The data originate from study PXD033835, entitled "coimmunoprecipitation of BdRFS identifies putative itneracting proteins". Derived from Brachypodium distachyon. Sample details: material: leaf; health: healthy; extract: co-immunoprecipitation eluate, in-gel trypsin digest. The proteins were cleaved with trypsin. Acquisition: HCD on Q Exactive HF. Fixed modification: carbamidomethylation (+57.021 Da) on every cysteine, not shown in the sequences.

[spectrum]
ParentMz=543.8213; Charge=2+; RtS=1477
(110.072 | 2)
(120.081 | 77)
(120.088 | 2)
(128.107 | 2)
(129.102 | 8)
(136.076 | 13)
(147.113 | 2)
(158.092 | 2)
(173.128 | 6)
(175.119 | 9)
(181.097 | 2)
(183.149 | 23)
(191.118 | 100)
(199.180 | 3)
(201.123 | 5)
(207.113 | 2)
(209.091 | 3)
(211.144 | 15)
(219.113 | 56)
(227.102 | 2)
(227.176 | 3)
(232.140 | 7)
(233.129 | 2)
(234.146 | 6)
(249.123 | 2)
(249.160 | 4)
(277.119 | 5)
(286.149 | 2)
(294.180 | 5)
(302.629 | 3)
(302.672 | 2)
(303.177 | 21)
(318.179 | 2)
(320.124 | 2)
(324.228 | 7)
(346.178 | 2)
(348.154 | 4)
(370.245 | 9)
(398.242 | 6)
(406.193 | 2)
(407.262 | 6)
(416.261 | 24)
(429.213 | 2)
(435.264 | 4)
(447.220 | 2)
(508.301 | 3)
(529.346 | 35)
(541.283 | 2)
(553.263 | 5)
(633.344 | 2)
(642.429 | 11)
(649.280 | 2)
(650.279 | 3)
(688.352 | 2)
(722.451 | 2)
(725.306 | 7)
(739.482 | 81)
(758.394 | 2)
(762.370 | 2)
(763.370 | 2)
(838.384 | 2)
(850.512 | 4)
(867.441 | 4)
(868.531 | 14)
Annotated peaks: 120.081 -> immonium F | 158.092 -> y1-NH3 | 175.119 -> y1 | 183.149 -> int(PI-CO) | 191.118 -> a2 | 199.180 -> int(IL-CO) | 209.091 -> int(EP-H2O) | 211.144 -> int(PI) | 219.113 -> b2 | 227.102 -> int(EP) | 227.176 -> int(IL) | 232.140 -> y2 | 249.123 -> int(FE-CO) | 277.119 -> int(FE) | 286.149 -> y3-NH3 | 303.177 -> y3 | 324.228 -> int(PIL) | 348.154 -> b3 | 370.245 -> y7(2+) | 416.261 -> y4 | 508.301 -> y9(2+) | 529.346 -> y5 | 642.429 -> y6 | 722.451 -> y7-NH3 | 739.482 -> y7 | 850.512 -> y8-H2O | 868.531 -> y8
Possible peptides: {"AFEPILLAGR": "99%"}
Mods: none | Elemental formula: C51H83N13O13 | Share of listed intensity explained: 81% | Bonds covered: 9 of 9 | Measured neutral mass: 1085.628 Da